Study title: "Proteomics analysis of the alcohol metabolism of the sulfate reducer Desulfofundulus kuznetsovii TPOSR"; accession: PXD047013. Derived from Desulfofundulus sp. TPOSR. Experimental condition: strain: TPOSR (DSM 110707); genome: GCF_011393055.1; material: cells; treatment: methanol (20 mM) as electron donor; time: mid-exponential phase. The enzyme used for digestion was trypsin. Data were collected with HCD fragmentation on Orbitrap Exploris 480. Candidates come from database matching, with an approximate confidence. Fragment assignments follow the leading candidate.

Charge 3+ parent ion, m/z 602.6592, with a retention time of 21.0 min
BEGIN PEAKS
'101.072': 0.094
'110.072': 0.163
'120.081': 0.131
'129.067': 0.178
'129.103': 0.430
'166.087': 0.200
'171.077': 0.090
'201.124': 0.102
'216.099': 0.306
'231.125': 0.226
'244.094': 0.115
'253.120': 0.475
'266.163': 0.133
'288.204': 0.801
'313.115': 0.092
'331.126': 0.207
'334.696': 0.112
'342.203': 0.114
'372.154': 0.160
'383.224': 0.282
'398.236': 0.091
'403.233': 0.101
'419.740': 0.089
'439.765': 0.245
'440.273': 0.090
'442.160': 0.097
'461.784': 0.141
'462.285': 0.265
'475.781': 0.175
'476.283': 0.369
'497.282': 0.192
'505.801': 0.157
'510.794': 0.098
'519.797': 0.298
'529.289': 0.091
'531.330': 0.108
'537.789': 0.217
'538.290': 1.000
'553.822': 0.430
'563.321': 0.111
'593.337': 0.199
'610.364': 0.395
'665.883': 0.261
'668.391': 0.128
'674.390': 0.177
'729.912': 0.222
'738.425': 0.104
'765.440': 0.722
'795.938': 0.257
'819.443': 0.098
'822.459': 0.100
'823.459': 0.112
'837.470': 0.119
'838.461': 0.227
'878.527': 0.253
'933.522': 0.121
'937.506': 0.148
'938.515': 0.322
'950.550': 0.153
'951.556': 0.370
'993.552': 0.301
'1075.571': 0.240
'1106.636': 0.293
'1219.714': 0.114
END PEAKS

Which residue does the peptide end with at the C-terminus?
Arginine, R.

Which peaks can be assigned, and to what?
288.204	y(2)+ +LR
403.233	y(3)+ +D
531.330	y(4)+ +K
668.391	y(5)+ +H
334.696	y(5)++
765.440	y(6)+ +P
383.224	y(6)++
878.527	y(7)+ +L
439.765	y(7)++
993.552	y(8)+ +D
497.282	y(8)++
1106.636	y(9)+ +L
553.822	y(9)++
1219.714	y(10)+ +I
610.364	y(10)++
674.390	y(11)++ +Q
738.425	y(12)++ +Q
795.938	y(13)++ +D
216.099	b(2)+ +TN
331.126	b(3)+ +D
665.883	y(11)-NH3++
729.912	y(12)-NH3++
313.115	b(3)-H2O+
442.160	b(4)-NH3+
244.094	internal-DQ
266.163	internal-HK
342.203	internal-ILD
372.154	internal-DQQ
101.072	imm. Q
110.072	imm. H

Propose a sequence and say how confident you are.
TNDQQILDLPHKDLR
P(correct): 99%

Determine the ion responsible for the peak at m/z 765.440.
m/z 765.440 is due to y(6)+, that is, the last 6 residues (PHKDLR), charge 1+.

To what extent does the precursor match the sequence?
The error is +7.0 ppm, given a calculated m/z of 602.6550.